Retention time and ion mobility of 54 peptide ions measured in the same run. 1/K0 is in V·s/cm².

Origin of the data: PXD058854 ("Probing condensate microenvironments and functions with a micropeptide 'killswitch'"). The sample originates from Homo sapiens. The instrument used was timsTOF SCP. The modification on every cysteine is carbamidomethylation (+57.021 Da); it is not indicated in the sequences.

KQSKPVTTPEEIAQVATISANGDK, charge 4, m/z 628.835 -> 1/K0 0.947, RT 33.9 min
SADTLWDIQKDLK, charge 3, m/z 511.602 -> 1/K0 0.807, RT 36.7 min
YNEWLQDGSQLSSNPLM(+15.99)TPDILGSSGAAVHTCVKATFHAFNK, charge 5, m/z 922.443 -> 1/K0 1.049, RT 36.7 min
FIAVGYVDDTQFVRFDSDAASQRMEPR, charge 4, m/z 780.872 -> 1/K0 0.998, RT 44.9 min
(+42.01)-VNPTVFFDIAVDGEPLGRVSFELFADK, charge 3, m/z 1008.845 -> 1/K0 1.099, RT 64.6 min
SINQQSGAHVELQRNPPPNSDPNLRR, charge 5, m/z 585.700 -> 1/K0 0.885, RT 19.3 min
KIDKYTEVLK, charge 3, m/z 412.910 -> 1/K0 0.741, RT 19.5 min
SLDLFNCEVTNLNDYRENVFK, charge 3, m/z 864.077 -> 1/K0 0.992, RT 51.7 min
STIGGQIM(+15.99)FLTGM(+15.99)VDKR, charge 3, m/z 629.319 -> 1/K0 0.900, RT 42.2 min
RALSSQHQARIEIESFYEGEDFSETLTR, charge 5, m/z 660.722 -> 1/K0 0.975, RT 40.5 min
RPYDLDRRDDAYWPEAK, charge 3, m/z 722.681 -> 1/K0 0.923, RT 26.7 min
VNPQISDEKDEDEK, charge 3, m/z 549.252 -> 1/K0 0.809, RT 12.9 min
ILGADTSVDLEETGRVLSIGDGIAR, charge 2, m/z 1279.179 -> 1/K0 1.424, RT 49.7 min
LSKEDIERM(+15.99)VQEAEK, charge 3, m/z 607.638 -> 1/K0 0.861, RT 39.4 min
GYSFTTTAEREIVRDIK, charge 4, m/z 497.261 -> 1/K0 0.780, RT 37.5 min
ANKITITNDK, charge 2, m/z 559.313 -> 1/K0 0.890, RT 13.3 min
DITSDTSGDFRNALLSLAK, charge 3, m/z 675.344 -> 1/K0 0.913, RT 50.8 min
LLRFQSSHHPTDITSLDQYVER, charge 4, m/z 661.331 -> 1/K0 0.931, RT 36.6 min
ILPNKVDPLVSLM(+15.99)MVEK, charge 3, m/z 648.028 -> 1/K0 0.853, RT 49.1 min
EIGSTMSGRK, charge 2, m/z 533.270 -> 1/K0 0.875, RT 11.5 min
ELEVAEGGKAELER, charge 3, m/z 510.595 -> 1/K0 0.875, RT 22.8 min
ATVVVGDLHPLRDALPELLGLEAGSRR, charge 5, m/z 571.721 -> 1/K0 0.877, RT 53.4 min
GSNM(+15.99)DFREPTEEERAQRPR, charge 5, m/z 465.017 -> 1/K0 0.764, RT 14.3 min
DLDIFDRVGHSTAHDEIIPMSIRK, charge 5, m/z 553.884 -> 1/K0 0.854, RT 42.8 min
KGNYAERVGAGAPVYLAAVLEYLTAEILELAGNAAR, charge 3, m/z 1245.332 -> 1/K0 1.173, RT 65.7 min
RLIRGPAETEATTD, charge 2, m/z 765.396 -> 1/K0 1.019, RT 17.0 min
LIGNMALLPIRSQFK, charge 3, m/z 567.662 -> 1/K0 0.872, RT 46.2 min
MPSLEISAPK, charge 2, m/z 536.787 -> 1/K0 0.865, RT 34.4 min
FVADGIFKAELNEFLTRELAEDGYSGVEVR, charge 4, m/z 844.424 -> 1/K0 1.061, RT 60.6 min
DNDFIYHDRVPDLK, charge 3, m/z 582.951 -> 1/K0 0.844, RT 32.2 min
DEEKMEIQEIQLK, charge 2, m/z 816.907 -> 1/K0 1.100, RT 34.6 min
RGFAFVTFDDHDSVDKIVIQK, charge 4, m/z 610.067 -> 1/K0 0.882, RT 41.8 min
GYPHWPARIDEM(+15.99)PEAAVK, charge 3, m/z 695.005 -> 1/K0 0.905, RT 31.2 min
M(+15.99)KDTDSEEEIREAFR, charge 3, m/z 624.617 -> 1/K0 0.892, RT 25.2 min
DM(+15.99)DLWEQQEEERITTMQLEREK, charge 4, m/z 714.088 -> 1/K0 0.911, RT 37.9 min
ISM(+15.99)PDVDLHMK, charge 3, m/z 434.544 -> 1/K0 0.743, RT 36.9 min
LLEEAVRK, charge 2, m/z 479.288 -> 1/K0 0.841, RT 16.0 min
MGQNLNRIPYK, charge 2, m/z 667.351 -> 1/K0 0.985, RT 21.9 min
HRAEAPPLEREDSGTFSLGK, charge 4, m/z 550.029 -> 1/K0 0.860, RT 25.4 min
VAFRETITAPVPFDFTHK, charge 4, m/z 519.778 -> 1/K0 0.815, RT 43.4 min
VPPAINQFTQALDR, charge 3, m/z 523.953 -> 1/K0 0.792, RT 44.4 min
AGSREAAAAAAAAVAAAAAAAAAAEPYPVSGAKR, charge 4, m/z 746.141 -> 1/K0 1.032, RT 52.5 min
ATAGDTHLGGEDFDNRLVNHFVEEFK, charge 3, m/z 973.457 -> 1/K0 1.083, RT 45.4 min
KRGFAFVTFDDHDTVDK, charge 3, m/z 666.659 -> 1/K0 0.865, RT 31.9 min
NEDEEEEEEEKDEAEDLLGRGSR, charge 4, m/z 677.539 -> 1/K0 0.940, RT 31.0 min
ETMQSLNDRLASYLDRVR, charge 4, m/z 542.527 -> 1/K0 0.811, RT 43.5 min
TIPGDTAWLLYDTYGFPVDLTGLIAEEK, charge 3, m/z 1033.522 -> 1/K0 1.173, RT 63.8 min
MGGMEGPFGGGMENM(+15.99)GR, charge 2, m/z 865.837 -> 1/K0 1.065, RT 38.1 min
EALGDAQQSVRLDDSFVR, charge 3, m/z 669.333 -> 1/K0 0.926, RT 35.4 min
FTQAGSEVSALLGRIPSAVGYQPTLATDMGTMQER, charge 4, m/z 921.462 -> 1/K0 1.152, RT 56.6 min
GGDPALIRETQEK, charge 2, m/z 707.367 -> 1/K0 1.022, RT 18.0 min
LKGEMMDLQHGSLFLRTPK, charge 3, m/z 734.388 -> 1/K0 1.009, RT 37.2 min
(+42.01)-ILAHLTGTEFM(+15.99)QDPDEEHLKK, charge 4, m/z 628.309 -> 1/K0 0.913, RT 33.6 min
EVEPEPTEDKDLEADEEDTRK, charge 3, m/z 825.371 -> 1/K0 1.001, RT 19.6 min